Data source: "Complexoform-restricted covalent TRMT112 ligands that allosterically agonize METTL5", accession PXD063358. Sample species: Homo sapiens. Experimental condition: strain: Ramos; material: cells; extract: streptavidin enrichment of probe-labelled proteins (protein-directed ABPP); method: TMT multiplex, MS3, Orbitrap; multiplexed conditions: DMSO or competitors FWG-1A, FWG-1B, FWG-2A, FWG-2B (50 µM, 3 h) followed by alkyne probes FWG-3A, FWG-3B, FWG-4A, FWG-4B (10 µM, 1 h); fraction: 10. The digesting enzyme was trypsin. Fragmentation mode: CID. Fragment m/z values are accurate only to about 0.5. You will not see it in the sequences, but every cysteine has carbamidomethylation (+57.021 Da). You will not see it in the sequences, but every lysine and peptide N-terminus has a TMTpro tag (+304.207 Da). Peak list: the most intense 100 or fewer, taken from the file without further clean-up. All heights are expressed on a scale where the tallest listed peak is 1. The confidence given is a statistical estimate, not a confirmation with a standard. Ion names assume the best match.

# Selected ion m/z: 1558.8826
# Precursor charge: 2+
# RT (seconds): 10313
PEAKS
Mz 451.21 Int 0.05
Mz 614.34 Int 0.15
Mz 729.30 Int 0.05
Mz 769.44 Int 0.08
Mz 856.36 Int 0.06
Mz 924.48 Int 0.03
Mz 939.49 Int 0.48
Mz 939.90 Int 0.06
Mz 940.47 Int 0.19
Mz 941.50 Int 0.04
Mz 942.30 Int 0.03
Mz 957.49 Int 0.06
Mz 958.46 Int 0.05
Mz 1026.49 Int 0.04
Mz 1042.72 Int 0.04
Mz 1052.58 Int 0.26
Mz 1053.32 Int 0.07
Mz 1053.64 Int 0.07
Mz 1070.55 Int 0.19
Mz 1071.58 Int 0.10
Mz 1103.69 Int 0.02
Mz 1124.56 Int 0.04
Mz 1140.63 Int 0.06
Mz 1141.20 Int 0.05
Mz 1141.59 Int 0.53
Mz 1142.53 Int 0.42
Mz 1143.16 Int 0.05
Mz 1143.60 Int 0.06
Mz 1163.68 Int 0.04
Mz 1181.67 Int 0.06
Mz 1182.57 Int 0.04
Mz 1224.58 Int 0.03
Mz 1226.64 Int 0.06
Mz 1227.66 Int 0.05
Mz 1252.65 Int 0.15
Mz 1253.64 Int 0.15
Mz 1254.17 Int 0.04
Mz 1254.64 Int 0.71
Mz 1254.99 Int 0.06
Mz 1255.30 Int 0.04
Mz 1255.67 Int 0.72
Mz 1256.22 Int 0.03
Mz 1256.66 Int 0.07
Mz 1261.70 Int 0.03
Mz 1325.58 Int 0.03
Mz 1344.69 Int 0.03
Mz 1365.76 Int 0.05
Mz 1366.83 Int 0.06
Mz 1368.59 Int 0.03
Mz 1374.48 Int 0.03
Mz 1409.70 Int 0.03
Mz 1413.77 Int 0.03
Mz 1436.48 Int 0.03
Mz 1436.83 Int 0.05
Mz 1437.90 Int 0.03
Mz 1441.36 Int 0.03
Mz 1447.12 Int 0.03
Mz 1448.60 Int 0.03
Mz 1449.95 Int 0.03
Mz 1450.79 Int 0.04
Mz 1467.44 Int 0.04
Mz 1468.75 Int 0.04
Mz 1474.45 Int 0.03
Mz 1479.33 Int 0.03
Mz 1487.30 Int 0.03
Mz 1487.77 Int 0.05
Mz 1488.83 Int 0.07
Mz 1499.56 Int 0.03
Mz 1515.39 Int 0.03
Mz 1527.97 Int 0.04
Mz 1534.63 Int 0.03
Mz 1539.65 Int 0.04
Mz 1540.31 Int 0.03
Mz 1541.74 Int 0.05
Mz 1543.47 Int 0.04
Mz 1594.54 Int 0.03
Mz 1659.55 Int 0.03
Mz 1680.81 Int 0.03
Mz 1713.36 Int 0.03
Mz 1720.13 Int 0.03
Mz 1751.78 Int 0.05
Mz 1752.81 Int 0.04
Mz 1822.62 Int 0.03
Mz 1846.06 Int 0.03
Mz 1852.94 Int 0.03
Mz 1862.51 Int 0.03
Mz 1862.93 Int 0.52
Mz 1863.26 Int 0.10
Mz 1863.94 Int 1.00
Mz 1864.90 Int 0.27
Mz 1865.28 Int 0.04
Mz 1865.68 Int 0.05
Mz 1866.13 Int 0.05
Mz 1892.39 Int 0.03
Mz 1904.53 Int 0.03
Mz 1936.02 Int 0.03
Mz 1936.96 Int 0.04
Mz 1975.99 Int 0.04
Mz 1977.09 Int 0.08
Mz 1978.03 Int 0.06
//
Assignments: [(1254.64, "b9"), (1141.59, "b8"), (1862.93, "y14"), (939.49, "y5"), (1142.53, "b8 M+1"), (1052.58, "y6 or b7-H2O"), (1070.55, "b7"), (1252.65, "y8"), (614.34, "y2"), (1071.58, "b7 M+1"), (769.44, "b4"), (1181.67, "y7"), (1226.64, "a9"), (856.36, "b5"), (957.49, "b6"), (1436.83, "y10"), (1365.76, "y9"), (451.21, "y1"), (729.30, "y3"), (1936.96, "b16 M+1"), (1975.99, "y15"), (1182.57, "y7 M+1"), (1163.68, "y7-H2O"), (1936.02, "b16"), (1680.81, "b13"), (1846.06, "y14-NH3"), (1437.90, "y10 M+1")]
Match: ISTYSTIAIPSIEAIAELPLDYK (99%)
Monoisotopic mass: 3115.7554 Da
Error: -1.5 ppm
Matched intensity: 46%
From protein: 5'-nucleotidase domain-containing protein 1 (NT5DC1, Q5TFE4)
Measured neutral mass: 3115.751 Da
Residues the ladder does not order: I1-Y4, P10-E13, E17-L18, P19-L20